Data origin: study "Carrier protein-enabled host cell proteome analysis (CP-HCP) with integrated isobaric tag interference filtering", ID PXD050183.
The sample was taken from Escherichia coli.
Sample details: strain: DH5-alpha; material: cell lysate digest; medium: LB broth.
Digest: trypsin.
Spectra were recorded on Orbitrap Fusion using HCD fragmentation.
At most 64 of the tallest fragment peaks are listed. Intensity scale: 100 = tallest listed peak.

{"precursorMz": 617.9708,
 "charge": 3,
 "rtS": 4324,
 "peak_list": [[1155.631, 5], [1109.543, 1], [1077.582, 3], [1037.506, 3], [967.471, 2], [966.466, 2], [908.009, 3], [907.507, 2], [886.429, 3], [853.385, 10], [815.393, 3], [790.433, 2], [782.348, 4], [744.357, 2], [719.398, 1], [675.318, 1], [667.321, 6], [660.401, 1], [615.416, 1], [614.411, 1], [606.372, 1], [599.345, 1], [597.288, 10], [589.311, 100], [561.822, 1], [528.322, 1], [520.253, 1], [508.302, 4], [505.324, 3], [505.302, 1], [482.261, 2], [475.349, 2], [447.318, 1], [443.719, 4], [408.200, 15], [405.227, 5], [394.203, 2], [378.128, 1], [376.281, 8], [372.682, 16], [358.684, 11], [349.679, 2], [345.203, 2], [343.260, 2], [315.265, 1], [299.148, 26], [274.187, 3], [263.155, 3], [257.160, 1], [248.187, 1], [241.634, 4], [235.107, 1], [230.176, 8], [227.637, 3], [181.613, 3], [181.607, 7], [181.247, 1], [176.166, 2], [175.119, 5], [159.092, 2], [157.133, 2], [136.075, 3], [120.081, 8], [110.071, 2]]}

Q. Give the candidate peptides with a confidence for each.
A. (+229.16)-DHDFAAIADFDMVR
Assignment confidence: confident
Alternatives: nothing close

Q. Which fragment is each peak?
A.
110.071: imm(H)
120.081: imm(F)
175.119: y1+
241.634: b2++
257.160: y2-NH3+
274.187: y2+
299.148: b3++
345.203: b1+
372.682: b4++
378.128: int DFD
405.227: y3+
408.200: b5++
443.719: b6++
482.261: b2+
520.253: y4+
597.288: b3+
667.321: y5+
744.357: b4+
782.348: y6+
815.393: b5+
853.385: y7+
886.429: b6+
966.466: y8+
967.471: y8+ isotope
1037.506: y9+

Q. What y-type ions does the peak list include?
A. y1, y2, y3, y4, y5, y6, y7, y8 and y9.

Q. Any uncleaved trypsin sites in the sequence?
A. The peptide contains none.

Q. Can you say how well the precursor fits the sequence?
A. The error is +4.4 ppm, given a calculated m/z of 617.9681.

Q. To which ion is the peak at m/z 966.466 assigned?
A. The ion y8+ gives the peak at m/z 966.466; it corresponds to the last 8 residues (IADFDMVR), charge 1+.